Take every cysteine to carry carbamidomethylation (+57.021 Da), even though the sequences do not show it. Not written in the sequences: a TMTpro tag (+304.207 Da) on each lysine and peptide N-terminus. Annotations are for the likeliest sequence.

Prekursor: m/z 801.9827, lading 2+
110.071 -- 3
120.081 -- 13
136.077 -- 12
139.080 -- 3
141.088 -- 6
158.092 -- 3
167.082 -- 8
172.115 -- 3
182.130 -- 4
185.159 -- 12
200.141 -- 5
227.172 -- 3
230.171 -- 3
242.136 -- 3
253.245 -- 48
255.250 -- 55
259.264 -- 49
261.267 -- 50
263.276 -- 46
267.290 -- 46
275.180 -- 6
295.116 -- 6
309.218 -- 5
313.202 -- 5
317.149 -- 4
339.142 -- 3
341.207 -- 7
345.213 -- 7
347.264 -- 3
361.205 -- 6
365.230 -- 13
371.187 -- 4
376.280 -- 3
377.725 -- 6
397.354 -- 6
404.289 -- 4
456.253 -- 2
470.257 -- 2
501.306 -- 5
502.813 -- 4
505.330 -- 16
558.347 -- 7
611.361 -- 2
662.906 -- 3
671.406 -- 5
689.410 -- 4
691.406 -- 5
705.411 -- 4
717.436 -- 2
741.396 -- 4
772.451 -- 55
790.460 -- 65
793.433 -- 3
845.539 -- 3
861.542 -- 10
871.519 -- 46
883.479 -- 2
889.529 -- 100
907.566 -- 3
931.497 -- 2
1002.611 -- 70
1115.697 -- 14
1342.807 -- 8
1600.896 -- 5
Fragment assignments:
| m/z | ion |
|---|---|
| 505.330 | b2 |
| 689.410 | b4 |
| 790.460 | b5 |
| 889.529 | b6 |
| 1002.611 | b7 |
| 1115.697 | b8 |
| 470.257 | y4-H2O |
| 671.406 | b4-H2O |
| 772.451 | b5-H2O |
| 871.519 | b6-H2O |
Call: VTPSTVLLQVLE [99%]
Matched intensity: 41%
Bond coverage: 6 of 11
Protein match: Tether containing UBX domain for GLUT4 (Aspscr1, A0A8C2MT82)
Position in protein: 26-37
Organism: Cricetulus griseus
Specificity: one end was not made by the enzyme
Order not fixed by the main ion series: V1-T2, P3-S4, Q9-E12

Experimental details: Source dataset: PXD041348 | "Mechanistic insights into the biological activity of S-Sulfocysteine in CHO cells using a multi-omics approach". The sample analysed here came from Cricetulus griseus. Experimental condition: run type: fraction series; strain: CHO-K1 GS; material: cells; extract: tryptic peptides, high pH reversed-phase fraction; fraction: fraction 3. enzyme=trypsin. Which instrument? timsTOF Pro.